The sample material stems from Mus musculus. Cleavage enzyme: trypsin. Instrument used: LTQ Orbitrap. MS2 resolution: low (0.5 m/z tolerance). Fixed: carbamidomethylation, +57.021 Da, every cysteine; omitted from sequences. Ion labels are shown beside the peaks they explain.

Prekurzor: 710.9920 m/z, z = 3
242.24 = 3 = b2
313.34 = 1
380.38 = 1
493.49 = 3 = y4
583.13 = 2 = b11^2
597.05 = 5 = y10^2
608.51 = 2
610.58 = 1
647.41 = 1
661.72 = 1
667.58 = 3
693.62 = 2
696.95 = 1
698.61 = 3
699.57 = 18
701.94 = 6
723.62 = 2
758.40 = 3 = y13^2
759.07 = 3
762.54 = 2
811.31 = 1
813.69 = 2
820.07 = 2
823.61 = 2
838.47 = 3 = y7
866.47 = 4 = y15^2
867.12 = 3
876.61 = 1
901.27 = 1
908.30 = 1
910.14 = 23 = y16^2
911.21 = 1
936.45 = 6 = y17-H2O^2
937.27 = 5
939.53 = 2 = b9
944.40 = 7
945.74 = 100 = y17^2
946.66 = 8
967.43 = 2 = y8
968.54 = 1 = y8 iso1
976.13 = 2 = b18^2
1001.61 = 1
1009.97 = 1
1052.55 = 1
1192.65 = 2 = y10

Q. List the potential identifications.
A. LQASSEGHEPQEDDDLAQR(+6) 0.99

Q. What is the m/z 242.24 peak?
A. The signal at m/z 242.24 corresponds to b2, namely the first 2 residues (LQ), charge 1+.